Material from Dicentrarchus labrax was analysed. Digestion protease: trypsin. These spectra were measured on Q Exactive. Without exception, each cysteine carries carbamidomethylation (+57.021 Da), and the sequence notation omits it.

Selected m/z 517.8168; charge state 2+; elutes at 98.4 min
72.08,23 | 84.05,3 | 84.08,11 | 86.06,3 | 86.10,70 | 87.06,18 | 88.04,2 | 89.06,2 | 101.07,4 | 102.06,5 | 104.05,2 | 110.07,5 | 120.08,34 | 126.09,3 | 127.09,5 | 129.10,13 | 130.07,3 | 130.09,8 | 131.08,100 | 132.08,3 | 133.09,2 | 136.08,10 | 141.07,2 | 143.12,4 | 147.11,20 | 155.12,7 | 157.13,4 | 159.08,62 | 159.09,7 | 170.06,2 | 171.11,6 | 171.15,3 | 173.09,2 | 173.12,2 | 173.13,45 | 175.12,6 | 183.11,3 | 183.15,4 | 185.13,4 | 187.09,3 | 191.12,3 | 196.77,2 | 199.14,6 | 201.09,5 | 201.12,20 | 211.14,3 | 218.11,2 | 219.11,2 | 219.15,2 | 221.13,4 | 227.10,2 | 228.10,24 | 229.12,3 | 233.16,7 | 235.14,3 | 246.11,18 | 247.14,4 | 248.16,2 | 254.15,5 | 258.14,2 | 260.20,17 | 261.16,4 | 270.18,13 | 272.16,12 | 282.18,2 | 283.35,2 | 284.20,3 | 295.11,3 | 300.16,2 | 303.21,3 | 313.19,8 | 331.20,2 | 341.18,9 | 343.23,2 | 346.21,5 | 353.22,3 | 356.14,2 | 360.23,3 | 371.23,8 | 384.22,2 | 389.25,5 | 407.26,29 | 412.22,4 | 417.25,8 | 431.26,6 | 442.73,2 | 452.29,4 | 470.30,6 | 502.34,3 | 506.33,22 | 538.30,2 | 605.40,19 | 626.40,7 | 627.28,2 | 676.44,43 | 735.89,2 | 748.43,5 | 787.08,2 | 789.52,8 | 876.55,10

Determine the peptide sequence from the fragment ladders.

A precursor at m/z 517.8168 with charge 2+ means a neutral mass of 1033.619 Da.

Reading the y ions from the C-terminus, with water plus a proton (19.018) as the start:
y1 147.11: +128.09 = K
y2 260.20: +113.09 = L/I
y3 407.26: +147.06 = F
y4 506.33: +99.07 = V
y5 605.40: +99.07 = V
y6 676.44: +71.04 = A
y7 789.52: +113.08 = L/I
y8 876.55: +87.03 = S
The last y ion falls 158.08 short of MH+, which corresponds to a gap (could be A + S, or G + T, in either order)

b series, read from the N-terminus, starting from a proton (1.007):
b2 159.08: +158.07 = a gap (could be A + S, or G + T, in either order)
b3 246.11: +87.03 = S

These singly charged ions give only part of the sequence: <gap 158.07>SLAVVFLK. Leu and Ile weigh the same, so both are written L.

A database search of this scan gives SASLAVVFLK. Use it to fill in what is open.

158.07: SA, 158.069 by calculation
Peptide mass: 1033.617 Da (calculated).

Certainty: 99%
Annotated peaks:
V immonium	72.08
K-NH3 immonium	84.08
L/I immonium	86.10
F immonium	120.08
y1-H2O	129.10
y1-NH3	130.09
a2	131.08
b2-H2O	141.07
int. AV-CO	143.12
y1	147.11
int. LA-CO	157.13
b2	159.08
int. AV	171.11
int. VV-CO	171.15
int. SL-CO	173.13
int. SL-H2O	183.11
int. LA	185.13
int. VV	199.14
int. SL	201.12
a3	218.11
int. VF-CO	219.15
b3-H2O	228.10
int. FL-CO	233.16
b3	246.11
int. VF	247.14
int. ASL-H2O	254.15
y2	260.20
int. FL	261.16
int. AVV	270.18
int. ASL	272.16
int. LAV	284.20
b4-H2O	341.18
int. VVF	346.21
int. VFL	360.23
int. SLAV	371.23
y3-H2O	389.25
y3	407.26
b5-H2O	412.22
int. AVVF	417.25
y4	506.33
y5	605.40
y6	676.44
y7	789.52
y8	876.55